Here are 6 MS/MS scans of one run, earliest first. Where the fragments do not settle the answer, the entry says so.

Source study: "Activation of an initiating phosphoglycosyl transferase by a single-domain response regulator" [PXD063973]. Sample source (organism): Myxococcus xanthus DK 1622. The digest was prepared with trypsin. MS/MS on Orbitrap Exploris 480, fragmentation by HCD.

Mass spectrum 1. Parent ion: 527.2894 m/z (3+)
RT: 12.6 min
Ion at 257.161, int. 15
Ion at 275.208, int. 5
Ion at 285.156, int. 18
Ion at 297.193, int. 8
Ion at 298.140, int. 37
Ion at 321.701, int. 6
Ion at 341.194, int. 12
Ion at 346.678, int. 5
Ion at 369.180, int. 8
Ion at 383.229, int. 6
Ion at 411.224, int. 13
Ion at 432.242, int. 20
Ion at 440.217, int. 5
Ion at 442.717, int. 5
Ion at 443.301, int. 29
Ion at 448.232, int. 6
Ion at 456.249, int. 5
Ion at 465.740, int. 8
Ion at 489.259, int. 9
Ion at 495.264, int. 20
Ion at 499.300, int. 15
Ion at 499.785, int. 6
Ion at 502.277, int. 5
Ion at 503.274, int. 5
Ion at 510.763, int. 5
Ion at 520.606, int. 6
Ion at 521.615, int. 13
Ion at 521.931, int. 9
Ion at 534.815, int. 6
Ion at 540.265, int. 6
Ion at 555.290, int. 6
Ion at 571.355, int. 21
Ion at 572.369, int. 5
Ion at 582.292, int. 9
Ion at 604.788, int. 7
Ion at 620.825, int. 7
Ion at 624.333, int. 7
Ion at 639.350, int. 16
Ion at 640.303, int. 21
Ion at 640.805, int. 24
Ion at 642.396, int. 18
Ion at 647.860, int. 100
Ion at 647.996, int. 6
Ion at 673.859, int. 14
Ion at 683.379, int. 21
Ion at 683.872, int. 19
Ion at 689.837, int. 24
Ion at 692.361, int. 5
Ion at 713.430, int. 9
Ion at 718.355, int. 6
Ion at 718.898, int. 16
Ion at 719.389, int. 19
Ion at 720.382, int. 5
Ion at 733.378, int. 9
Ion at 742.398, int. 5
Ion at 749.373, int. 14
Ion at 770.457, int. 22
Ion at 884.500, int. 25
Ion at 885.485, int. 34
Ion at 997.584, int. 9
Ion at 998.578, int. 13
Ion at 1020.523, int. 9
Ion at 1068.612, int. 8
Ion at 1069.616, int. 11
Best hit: AAAAPEAINGAAGAPAKK with an M+1 precursor
Conf.: probable
What each peak is: y2+ 275.208, y4+ 443.301, y6+ 571.355, y7+ 642.396, y7++ 321.701, y8+ 713.430, y9+ 770.457, y10+ 884.500, y11+ 997.584, y11++ 499.300, y12+ 1068.612, y12++ 534.815, y14++ 647.860, y15++ 683.379, y16++ 718.898, b4+ 285.156, b7+ 582.292, y14-NH3++ 639.350, a4+ 257.161, internal PAK 297.193, internal APE 298.140, internal AAPE 369.180, internal PEAI 411.224, y11+ M+1 998.578, y12+ M+1 1069.616

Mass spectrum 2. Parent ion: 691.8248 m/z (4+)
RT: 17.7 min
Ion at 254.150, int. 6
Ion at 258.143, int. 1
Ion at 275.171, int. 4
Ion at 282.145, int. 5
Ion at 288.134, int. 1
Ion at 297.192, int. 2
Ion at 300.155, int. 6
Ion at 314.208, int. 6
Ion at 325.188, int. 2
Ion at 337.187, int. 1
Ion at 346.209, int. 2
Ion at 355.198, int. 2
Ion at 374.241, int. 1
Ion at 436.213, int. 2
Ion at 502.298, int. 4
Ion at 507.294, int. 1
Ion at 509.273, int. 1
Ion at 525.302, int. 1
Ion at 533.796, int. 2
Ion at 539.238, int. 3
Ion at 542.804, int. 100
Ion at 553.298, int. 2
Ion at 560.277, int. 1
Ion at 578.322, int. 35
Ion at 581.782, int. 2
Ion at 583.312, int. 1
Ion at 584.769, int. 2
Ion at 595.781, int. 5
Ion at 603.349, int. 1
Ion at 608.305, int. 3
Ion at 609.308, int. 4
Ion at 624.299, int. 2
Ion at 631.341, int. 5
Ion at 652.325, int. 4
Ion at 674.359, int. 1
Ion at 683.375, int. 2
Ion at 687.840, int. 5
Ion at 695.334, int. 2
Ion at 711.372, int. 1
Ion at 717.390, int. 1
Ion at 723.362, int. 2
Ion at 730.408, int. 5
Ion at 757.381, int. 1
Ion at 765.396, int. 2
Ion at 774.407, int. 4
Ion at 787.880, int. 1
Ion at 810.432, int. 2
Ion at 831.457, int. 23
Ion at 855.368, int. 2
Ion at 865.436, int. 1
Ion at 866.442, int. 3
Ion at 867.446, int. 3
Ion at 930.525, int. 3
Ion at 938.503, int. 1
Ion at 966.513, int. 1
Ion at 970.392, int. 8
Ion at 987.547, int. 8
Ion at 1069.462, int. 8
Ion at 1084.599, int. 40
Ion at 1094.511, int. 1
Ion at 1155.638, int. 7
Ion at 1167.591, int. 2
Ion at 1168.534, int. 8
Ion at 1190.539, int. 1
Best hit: GSGTDHGTHVAGIIAAEDN[Deamidated]GEGNTGVAAGK
Conf.: favoured
Alternative assignments: GSGTDHGTHVAGIIAAEDNGEGNTGVAAGK with an M+1 precursor - outside chance
A deamidated peptide is hard to tell from a heavier isotope of the unmodified one.
What each peak is, taking the likeliest candidate: y3+ 275.171, y4+ 346.209, y6+ 502.298, y7+ 603.349, y8+ 717.390, y9+ 774.407, b12++ 539.238, b13+ 1190.539, b13++ 595.781, b14++ 652.325, b15++ 687.840, b16++ 723.362, b17++ 787.880, y3-NH3+ 258.143, y9-NH3+ 757.381

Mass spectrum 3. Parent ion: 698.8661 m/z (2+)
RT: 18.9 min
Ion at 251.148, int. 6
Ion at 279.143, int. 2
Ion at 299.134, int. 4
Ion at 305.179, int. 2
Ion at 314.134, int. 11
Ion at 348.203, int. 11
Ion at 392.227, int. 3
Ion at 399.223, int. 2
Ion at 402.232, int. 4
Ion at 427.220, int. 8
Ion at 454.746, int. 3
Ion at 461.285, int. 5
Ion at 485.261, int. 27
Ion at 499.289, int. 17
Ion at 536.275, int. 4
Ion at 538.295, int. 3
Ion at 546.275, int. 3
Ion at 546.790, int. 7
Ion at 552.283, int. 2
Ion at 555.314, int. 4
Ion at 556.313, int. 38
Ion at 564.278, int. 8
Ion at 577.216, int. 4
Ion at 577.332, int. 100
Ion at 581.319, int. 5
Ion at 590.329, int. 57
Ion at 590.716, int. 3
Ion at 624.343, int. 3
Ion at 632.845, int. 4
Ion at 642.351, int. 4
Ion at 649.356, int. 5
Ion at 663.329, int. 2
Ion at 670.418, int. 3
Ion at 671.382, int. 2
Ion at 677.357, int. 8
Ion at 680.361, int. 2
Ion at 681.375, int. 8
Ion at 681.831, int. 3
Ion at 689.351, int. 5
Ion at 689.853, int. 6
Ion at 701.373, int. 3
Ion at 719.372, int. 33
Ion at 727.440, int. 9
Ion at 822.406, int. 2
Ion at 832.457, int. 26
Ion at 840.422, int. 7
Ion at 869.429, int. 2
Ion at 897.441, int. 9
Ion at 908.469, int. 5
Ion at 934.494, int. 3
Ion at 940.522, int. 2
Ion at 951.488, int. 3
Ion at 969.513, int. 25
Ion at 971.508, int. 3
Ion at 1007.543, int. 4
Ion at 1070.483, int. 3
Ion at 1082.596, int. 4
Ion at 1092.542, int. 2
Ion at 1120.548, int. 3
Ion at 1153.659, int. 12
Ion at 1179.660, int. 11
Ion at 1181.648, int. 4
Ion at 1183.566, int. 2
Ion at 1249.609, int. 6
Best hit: SEPIHLYGPPSAK with an M+1 precursor
Conf.: secure
What each peak is: y3+ 305.179, y4+ 402.232, y5+ 499.289, y6+ 556.313, y7+ 719.372, y8+ 832.457, y9+ 969.513, y9++ 485.261, y10+ 1082.596, y11+ 1179.660, y11++ 590.329, b3+ 314.134, b4+ 427.220, b5+ 564.278, b6+ 677.357, b7+ 840.422, b8+ 897.441, b10++ 546.275, b12+ 1249.609, y6-H2O+ 538.295, y7-H2O+ 701.373, y9-H2O+ 951.488, y11-H2O++ 581.319, b7-H2O+ 822.406, a4+ 399.223, precursor-H2O++ 689.351, precursor-NH3++ 689.853, internal IH 251.148, internal PIH 348.203, internal PIHL 461.285, internal PIHLYG 681.375

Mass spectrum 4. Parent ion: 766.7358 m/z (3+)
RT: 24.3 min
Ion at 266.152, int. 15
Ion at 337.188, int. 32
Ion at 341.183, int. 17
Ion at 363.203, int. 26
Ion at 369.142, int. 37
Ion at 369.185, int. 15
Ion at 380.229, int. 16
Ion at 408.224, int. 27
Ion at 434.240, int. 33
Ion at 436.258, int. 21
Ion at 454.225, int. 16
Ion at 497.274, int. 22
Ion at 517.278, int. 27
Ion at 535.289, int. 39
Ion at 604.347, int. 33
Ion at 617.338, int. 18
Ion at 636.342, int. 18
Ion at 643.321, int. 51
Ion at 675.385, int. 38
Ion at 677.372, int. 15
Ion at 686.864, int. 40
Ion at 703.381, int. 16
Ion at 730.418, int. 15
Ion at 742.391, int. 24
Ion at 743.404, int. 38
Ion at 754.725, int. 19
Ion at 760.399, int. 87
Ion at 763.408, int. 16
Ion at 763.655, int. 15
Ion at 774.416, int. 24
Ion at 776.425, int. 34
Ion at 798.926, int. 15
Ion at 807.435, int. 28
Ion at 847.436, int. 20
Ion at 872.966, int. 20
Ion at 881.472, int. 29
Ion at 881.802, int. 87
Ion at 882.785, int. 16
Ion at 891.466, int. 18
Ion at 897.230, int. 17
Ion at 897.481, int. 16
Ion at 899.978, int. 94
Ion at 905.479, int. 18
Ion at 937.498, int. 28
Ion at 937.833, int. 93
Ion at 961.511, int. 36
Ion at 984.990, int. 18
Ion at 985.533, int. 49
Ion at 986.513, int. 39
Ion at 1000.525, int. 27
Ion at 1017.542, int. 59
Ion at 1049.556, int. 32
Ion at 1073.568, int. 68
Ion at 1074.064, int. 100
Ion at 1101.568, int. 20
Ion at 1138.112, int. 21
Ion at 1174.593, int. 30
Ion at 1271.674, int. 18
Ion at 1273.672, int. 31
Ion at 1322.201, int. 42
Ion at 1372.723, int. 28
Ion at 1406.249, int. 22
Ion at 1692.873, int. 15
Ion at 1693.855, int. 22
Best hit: QAEGLGQQITGLNEQLEQGRK with an M+1 precursor
Conf.: probable
What each peak is: y5+ 617.338, y6+ 730.418, y9+ 1101.568, y11+ 1271.674, y11++ 636.342, y12+ 1372.723, y12++ 686.864, y13++ 743.404, y14++ 807.435, y16++ 899.978, y19++ 1049.556, y14-NH3++ 798.926, y16-NH3++ 891.466, b4-NH3+ 369.142, precursor-H2O+++ 760.399

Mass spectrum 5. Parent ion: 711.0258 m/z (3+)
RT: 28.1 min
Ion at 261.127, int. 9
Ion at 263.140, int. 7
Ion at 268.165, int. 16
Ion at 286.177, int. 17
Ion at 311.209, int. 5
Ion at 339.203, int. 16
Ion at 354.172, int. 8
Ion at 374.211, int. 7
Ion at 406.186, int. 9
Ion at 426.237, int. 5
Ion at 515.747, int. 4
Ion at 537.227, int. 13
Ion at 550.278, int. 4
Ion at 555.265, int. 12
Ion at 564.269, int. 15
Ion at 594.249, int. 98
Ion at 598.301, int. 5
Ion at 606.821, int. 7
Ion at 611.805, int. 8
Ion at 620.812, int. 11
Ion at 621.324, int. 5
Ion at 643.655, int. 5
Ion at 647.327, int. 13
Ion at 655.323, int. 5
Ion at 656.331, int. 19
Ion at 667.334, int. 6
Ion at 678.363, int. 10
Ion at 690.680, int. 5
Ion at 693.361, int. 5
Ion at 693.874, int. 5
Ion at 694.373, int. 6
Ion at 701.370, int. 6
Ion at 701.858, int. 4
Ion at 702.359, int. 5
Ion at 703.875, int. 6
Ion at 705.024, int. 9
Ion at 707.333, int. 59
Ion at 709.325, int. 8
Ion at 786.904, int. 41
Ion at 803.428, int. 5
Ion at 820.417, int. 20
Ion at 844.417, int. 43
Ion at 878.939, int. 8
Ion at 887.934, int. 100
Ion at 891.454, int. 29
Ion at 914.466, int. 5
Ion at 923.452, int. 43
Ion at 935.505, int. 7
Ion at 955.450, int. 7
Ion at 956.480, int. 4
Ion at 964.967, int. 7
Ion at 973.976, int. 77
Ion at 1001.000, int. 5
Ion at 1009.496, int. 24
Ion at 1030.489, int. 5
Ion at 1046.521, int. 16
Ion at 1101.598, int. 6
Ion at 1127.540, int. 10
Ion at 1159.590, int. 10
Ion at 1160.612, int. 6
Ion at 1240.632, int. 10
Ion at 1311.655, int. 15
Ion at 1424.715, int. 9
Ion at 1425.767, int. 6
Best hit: LATASN[Deamidated]GEREPIAIIGMAC[Carbamidomethyl]R
Conf.: secure
What each peak is: y3+ 406.186, y4+ 537.227, y5+ 594.249, y6+ 707.333, y6++ 354.172, y7+ 820.417, y8+ 891.454, y10+ 1101.598, y12++ 693.874, y14++ 786.904, y15++ 844.417, y16++ 887.934, y17++ 923.452, y18++ 973.976, y19++ 1009.496, b3+ 286.177, b10+ 1030.489, b10++ 515.747, b11+ 1127.540, b11++ 564.269, b12++ 620.812, b13+ 1311.655, b13++ 656.331, y11-H2O++ 606.821, y18-H2O++ 964.967, b3-H2O+ 268.165, b4-H2O+ 339.203, b5-H2O+ 426.237, b11-H2O++ 555.265, b12-H2O++ 611.805, b13-H2O++ 647.327, precursor-H2O+++ 705.024, y12++ M+1 694.373

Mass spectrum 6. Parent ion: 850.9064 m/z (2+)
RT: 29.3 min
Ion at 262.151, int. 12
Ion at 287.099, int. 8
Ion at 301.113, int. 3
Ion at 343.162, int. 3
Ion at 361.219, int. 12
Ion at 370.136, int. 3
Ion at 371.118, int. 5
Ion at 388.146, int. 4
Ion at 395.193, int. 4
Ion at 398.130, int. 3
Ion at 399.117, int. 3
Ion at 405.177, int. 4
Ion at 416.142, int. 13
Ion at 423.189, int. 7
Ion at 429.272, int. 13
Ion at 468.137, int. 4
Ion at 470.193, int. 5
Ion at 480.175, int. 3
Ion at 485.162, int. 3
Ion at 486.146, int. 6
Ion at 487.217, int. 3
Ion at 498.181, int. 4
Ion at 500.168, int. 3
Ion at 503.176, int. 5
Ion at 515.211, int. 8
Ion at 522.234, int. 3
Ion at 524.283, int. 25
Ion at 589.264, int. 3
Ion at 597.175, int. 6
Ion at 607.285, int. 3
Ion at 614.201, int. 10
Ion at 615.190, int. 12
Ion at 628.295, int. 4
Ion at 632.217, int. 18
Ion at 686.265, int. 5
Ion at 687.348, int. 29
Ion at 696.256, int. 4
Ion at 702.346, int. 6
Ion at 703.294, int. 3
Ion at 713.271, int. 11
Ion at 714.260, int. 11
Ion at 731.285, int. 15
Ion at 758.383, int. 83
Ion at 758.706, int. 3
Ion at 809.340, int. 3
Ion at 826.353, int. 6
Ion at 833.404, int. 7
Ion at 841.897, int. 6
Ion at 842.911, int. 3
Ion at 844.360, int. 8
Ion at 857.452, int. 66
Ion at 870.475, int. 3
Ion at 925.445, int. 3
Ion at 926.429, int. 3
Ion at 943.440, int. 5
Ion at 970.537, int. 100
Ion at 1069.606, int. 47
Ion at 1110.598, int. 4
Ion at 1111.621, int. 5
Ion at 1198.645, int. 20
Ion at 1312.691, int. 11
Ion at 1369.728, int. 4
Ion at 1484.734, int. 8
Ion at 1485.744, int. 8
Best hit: DTN[Deamidated]GNEVLVAYYVSR
Conf.: probable
What each peak is: y2+ 262.151, y3+ 361.219, y4+ 524.283, y5+ 687.348, y6+ 758.383, y7+ 857.452, y8+ 970.537, y9+ 1069.606, y10+ 1198.645, y11+ 1312.691, y13+ 1484.734, b5+ 503.176, b6+ 632.217, b7+ 731.285, b9+ 943.440, b4-H2O+ 371.118, b5-H2O+ 485.162, b5-NH3+ 486.146, b6-H2O+ 614.201, b6-NH3+ 615.190, b7-H2O+ 713.271, b7-NH3+ 714.260, b8-H2O+ 826.353, a7+ 703.294, internal N[Deamidated]GN 287.099, internal GNE 301.113, internal NEV 343.162, internal TN[Deamidated]GN 388.146, internal N[Deamidated]GNE 416.142, y13+ M+1 1485.744